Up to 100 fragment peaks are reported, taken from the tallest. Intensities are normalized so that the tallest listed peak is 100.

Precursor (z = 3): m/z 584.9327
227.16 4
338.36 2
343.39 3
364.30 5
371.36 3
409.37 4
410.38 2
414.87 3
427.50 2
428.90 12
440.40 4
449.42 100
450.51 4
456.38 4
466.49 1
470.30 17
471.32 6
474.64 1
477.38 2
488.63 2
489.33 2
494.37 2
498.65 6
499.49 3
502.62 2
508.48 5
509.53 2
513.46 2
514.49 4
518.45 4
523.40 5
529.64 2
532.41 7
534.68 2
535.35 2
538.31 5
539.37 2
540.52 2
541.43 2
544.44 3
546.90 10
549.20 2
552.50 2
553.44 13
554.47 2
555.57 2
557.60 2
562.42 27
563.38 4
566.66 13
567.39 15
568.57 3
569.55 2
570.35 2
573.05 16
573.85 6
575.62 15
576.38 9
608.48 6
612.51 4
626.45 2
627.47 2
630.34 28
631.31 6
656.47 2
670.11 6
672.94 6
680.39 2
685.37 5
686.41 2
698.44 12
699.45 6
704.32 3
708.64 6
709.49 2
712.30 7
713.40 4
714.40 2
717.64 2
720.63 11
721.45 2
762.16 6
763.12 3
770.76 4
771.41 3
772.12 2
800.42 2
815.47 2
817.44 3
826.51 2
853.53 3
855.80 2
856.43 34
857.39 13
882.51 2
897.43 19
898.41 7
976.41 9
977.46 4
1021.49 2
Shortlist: {"YHTDIPEPDFEAYR": "almost certain, 99%"}
Modifications: none; Calculated monoisotopic mass: 1751.7791 Da; Precursor error: -1.6 ppm; Intensity explained: 45%; Precursor neutral mass: 1751.776 Da; Stretches of unproven order: Y1-I5, P6-E7, A12-R14
Marked peaks: y3 (409.37), y4 (538.31), y5 (685.37), y6 (800.42), y7 (897.43), y7++ (449.42), y9++ (562.42), b5 (630.34), b7 (856.43), b7++ (428.90), y9-H2O++ (553.44), y3 isotope (410.38), y4 isotope (539.37), b5 isotope (631.31), y5 isotope (686.41), b7 isotope (857.39), y7 isotope (898.41)

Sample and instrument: The sample under study is from Magallana gigas. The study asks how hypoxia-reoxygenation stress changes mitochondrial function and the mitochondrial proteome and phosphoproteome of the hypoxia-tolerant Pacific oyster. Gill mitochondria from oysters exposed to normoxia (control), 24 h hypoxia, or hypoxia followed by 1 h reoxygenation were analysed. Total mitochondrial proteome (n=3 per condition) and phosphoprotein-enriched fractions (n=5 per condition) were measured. Sample details: material: gill mitochondria; extract: phosphoprotein-enriched mitochondrial proteins. Proteolysis: trypsin. Method used for fragmentation: CID. The fragment scans are low resolution (about ±0.5 m/z).